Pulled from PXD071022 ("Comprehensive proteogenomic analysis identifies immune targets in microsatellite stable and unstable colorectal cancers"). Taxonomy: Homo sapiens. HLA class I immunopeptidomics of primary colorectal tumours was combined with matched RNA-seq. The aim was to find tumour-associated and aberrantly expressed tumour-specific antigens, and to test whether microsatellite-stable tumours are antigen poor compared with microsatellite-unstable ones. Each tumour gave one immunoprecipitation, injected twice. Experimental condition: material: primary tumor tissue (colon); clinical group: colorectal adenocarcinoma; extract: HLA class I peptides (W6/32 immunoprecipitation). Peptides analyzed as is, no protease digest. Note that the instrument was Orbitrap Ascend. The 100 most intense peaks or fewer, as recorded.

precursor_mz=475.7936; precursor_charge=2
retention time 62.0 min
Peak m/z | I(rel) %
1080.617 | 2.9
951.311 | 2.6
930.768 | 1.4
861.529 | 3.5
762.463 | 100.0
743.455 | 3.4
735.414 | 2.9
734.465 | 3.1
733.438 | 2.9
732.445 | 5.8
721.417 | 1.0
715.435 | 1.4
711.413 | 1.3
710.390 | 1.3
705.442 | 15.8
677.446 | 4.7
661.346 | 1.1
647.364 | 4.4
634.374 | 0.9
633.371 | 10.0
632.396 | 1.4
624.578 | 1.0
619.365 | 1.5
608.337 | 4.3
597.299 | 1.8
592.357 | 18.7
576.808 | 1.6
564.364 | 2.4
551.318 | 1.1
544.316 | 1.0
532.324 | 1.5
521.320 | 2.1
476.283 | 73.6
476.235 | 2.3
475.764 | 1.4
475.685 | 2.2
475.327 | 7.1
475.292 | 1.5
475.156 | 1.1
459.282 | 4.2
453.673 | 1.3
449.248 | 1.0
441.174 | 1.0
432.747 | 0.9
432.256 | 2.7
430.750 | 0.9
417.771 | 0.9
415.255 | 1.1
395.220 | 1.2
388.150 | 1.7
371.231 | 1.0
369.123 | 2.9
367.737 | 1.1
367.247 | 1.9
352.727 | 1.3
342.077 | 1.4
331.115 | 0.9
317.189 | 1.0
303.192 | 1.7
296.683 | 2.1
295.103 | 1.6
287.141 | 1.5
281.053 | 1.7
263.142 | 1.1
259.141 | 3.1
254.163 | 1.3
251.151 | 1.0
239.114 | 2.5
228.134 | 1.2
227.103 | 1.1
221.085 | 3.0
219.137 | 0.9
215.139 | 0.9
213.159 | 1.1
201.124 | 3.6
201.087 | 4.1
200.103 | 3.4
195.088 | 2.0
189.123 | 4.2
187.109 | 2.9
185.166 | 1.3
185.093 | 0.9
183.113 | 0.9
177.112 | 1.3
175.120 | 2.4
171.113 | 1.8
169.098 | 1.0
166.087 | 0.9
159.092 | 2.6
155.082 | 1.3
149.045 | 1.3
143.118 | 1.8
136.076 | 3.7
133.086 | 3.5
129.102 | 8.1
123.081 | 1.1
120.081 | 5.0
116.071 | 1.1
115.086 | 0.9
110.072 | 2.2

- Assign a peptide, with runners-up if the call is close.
  1) RPLPGALGVA 99%

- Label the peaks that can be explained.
  155.082 (int. PG), 171.113 (y2-H2O), 189.123 (y2), 228.134 (y3-H2O), 254.163 (b2), 296.683 (b6++), 367.247 (b3), 521.320 (b5), 564.364 (a6), 592.357 (b6), 677.446 (a7), 705.442 (b7), 734.465 (a8), 762.463 (b8), 861.529 (b9)

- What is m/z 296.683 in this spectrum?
  The ion b6++ gives the peak at m/z 296.683; it corresponds to the first 6 residues (RPLPGA), charge 2+.

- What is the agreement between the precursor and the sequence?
  Theoretical m/z 475.7927; mass error +1.8 ppm.